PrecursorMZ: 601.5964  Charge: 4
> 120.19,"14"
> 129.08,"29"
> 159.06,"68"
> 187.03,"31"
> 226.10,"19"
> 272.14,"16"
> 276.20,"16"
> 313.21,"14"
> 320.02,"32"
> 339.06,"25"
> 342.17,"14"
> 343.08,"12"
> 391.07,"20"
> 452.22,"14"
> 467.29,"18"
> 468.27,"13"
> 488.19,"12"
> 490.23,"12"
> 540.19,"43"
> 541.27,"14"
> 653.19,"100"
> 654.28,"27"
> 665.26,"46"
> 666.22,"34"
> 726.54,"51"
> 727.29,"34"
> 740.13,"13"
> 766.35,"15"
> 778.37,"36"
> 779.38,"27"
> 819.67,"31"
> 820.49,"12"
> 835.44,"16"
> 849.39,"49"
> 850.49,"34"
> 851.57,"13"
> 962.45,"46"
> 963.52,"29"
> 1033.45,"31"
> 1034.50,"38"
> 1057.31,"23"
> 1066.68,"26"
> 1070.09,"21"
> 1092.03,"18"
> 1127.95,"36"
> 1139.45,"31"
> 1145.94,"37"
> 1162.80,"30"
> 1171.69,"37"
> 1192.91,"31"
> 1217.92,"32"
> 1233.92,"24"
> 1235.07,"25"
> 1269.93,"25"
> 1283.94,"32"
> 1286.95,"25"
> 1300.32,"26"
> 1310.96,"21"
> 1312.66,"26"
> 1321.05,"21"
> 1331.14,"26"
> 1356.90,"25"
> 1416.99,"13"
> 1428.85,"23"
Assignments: y4^2 276.20, y6 +GG 665.26, y7 +I 778.37, y8 +A 849.39, y9 +L 962.45, y10 +A 1033.45, y14^2 726.54, y16^2 +SV 819.67, b2 +SV 187.03, b5 +KPQ 540.19, b7 +IL 766.35, b8-H2O 835.44, a2 159.06, y13^2 or b6 653.19, b5 13C 541.27, y8 13C 850.49, y9 13C 963.52
Peptide call: SVKPQILSVFGDVALAIGGEFKK
Estimated confidence: firm, 99%
Modifications: none
Bond coverage: 10 of 22
Observed mass: 2402.356 Da

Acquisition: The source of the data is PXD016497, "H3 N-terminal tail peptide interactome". Sample: Xenopus laevis. Sample conditions: material: egg extract; extract: biotinylated H3.3 N-terminal tail peptide pull-down, streptavidin beads. The sample was digested using trypsin. MS instrument: Orbitrap Fusion | fragmentation: HCD. Fragments were measured at unit resolution, so match them within 0.5 m/z.